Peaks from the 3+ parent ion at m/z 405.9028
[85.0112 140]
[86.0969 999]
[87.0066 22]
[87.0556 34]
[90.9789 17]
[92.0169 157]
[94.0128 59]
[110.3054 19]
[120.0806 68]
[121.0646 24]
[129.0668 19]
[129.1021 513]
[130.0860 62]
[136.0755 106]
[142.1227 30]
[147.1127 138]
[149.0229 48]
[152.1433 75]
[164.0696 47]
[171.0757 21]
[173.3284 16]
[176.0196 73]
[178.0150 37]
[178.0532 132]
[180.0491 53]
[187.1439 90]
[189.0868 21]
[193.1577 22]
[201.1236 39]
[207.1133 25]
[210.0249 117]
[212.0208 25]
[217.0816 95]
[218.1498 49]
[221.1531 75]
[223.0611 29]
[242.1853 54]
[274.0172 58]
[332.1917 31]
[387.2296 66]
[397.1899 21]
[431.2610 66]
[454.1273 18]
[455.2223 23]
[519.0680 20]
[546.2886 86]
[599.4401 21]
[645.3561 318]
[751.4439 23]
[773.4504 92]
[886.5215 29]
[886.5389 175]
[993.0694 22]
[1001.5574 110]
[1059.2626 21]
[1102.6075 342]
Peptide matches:
#1 ITDLKVDVNAK (prob. 99%)
Formula: C53H94N14O18
Precursor mass error: -0.4 ppm
Neutral mass: 1214.687 Da
Order not shown by the fragments: none
Identified fragments: 147.1127 y1; 218.1498 y2; 332.1917 y3; 431.2610 y4; 546.2886 y5; 645.3561 y6; 773.4504 y7; 387.2296 y7(2+); 886.5389 y8; 1001.5574 y9; 1102.6075 y10; 129.1021 y1-H2O; 130.0860 y1-NH3; 201.1236 y2-NH3; 187.1439 a2; 189.0868 internal TD-CO; 217.0816 internal TD; 242.1853 internal LK; 86.0969 immonium L/I; 87.0556 immonium N

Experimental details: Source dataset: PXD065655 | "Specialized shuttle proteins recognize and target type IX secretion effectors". Derived from Flavobacterium johnsoniae. Experimental condition: strain: CJ1827 (streptomycin-resistant derivative of ATCC 17061); material: cell lysate; medium: Casitone Yeast Extract (CYE); extract: anti-GFP co-immunoprecipitation after DSSO cross-linking. Digestion: trypsin. The instrument was Q Exactive Plus. The peak lists were processed by MaxQuant, which moves fragments of known charge to their 1+ m/z.